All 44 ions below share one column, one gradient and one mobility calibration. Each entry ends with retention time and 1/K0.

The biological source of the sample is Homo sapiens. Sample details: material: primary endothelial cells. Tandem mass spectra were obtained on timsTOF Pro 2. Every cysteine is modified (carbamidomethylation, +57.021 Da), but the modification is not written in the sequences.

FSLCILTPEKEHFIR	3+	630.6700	44.7	0.881
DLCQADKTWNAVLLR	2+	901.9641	43.5	1.111
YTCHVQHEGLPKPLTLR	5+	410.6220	20.9	0.757
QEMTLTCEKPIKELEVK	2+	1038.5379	27.4	1.160
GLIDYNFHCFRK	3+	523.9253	30.2	0.771
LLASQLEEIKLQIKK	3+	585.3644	38.3	0.849
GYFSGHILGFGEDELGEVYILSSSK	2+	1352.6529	59.3	1.330
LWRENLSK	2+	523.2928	13.3	0.847
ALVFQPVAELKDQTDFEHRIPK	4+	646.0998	43.7	0.881
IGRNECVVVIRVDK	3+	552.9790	20.3	0.835
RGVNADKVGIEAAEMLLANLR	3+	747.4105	59.3	1.004
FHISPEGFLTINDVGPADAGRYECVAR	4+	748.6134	50.7	0.974
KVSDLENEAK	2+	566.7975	8.6	0.866
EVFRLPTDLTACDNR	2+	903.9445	38.7	1.081
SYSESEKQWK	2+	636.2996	8.4	0.933
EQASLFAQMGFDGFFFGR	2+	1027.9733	62.6	1.163
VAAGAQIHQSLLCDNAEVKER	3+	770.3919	20.9	1.005
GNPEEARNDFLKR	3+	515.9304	12.8	0.755
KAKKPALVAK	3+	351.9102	5.7	0.702
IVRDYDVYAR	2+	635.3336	14.6	0.936
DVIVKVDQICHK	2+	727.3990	20.2	1.003
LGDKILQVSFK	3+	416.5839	34.2	0.772
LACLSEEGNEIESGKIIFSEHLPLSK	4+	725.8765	49.7	0.966
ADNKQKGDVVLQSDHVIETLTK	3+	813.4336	31.0	1.049
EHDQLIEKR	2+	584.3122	7.3	0.894
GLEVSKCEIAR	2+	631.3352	14.6	0.925
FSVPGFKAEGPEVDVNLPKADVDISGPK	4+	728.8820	49.8	0.978
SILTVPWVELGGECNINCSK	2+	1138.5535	57.9	1.208
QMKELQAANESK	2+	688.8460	8.5	0.954
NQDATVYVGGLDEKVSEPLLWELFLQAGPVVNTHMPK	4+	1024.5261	62.3	1.186
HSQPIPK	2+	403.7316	6.3	0.816
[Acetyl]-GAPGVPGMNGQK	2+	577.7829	11.7	0.869
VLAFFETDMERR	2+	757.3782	39.8	1.026
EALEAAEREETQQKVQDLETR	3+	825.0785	20.7	0.992
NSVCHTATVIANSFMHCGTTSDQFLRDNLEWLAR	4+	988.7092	58.0	1.080
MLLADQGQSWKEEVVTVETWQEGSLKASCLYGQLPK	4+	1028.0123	58.0	1.182
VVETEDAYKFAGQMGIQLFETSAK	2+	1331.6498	55.7	1.358
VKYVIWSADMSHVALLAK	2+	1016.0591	48.8	1.257
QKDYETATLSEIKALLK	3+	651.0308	51.4	0.938
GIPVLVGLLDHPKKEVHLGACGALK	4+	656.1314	45.0	0.933
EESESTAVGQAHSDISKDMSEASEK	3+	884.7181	19.9	0.974
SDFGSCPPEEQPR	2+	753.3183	13.1	0.952
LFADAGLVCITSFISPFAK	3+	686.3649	63.1	0.917
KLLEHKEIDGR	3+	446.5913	7.9	0.758